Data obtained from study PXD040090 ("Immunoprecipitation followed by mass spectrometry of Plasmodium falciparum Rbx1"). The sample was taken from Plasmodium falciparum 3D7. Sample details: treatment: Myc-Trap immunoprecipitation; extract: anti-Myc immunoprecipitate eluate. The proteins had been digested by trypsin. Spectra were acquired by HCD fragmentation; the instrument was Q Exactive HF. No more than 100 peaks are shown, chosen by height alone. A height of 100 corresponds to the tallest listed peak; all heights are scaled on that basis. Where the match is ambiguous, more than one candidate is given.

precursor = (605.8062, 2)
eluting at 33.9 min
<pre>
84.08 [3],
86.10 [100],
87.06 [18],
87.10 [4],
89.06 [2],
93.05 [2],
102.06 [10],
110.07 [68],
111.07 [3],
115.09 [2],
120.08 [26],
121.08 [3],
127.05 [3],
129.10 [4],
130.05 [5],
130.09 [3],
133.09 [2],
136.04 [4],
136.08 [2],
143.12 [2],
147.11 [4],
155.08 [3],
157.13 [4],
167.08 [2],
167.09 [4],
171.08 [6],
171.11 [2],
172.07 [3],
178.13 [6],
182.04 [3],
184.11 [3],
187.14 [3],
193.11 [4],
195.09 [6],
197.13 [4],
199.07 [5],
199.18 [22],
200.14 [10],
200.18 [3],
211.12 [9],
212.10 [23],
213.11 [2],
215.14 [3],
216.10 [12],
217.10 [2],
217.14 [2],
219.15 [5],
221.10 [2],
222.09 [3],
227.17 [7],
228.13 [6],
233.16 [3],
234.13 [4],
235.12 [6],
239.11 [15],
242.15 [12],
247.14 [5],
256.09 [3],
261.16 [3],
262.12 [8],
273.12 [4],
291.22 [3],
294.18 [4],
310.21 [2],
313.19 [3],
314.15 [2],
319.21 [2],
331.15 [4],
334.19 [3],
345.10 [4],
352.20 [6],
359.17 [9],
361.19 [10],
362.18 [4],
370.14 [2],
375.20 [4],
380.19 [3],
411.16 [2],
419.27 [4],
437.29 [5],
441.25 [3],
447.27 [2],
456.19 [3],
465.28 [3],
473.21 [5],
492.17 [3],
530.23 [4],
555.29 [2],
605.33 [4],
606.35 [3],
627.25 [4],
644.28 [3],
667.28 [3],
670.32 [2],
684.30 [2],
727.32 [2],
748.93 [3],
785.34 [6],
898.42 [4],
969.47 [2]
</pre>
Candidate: AGLALN(deam)DNFFK (prob. 0.95)
PTMs: deamidation on N6; Formula: C56H83N13O17; Mass error: -4.2 ppm; Matched intensity: 32%; Backbone bonds with an ion: 8 of 10; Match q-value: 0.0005; Protein's organism: Plasmodium falciparum
What each peak is:
| m/z | ion |
|---|---|
| 84.08 | imm. K-NH3 |
| 86.10 | imm. L/I |
| 87.06 | imm. N |
| 87.10 | imm. L/I isotope |
| 120.08 | imm. F |
| 121.08 | imm. F isotope |
| 129.10 | y1-H2O |
| 130.09 | y1-NH3 |
| 147.11 | y1 |
| 242.15 | b3 |
| 294.18 | y2 |
| 313.19 | b4 |
| 345.10 | int(N(deam)DN) |
| 441.25 | y3 |
| 492.17 | int(N(deam)DNF) |
| 555.29 | y4 |
| 670.32 | y5 |
| 785.34 | y6 |
| 969.47 | y8 |